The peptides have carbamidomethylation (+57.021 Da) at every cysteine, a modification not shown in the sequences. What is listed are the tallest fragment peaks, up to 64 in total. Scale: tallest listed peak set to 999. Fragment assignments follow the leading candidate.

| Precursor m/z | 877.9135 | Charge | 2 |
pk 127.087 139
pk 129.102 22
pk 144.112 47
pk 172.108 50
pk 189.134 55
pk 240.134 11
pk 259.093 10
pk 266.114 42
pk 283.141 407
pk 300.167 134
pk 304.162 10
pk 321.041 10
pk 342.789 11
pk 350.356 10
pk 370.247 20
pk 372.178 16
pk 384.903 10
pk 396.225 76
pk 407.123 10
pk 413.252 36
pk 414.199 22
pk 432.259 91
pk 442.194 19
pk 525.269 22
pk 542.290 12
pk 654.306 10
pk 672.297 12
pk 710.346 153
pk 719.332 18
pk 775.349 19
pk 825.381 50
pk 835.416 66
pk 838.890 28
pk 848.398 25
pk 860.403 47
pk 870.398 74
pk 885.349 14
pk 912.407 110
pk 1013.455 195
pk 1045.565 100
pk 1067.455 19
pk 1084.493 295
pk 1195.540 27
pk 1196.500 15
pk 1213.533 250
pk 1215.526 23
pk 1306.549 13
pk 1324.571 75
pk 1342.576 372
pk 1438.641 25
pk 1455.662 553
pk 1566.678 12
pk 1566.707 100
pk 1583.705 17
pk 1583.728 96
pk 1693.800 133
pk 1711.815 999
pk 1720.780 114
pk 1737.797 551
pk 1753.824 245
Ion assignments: 432.26 (y3 +REK), 710.35 (y5 +YD), 825.38 (y6 +D), 912.41 (y7 +S), 1013.46 (y8 +T), 1084.49 (y9 +A), 1213.53 (y10 +E), 1342.58 (y11 +E), 1455.66 (y12 +I), 1583.73 (y13 +Q), 300.17 (b2 +K[Carbamyl]Q), 413.25 (b3 +I), 542.29 (b4 +E), 129.10 (y1-H2O), 1067.46 (y9-NH3), 1195.54 (y10-H2O), 1196.50 (y10-NH3), 1324.57 (y11-H2O), 1438.64 (y12-NH3), 719.33 (y12-H2O²⁺), 1566.68 (y13-NH3), 283.14 (b2-NH3), 396.23 (b3-NH3), 525.27 (b4-NH3), 654.31 (b5-NH3), 1306.55 (b11-NH3), 144.11 (a1), 259.09 (int(EE)), 372.18 (int(IEE))
Peptide: K[Carbamyl]QIEEATSDYDREK 70%; or [Carbamyl]-KQIEEATSDYDREK 20%
Too few site-determining ions to place the modification firmly.
Precursor neutral mass: 1753.812 Da

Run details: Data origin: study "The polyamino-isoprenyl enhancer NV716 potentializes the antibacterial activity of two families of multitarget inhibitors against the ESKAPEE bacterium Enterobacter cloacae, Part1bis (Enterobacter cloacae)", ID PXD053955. Organism of origin: Enterobacter cloacae. Conditions of this sample: strain: ATCC 23355; material: cell lysate; extract: streptavidin enrichment of click-labelled proteins. Digestion of the proteins employed trypsin. Data acquired on Q Exactive Plus. Note that fragments of known charge are reported as if singly charged.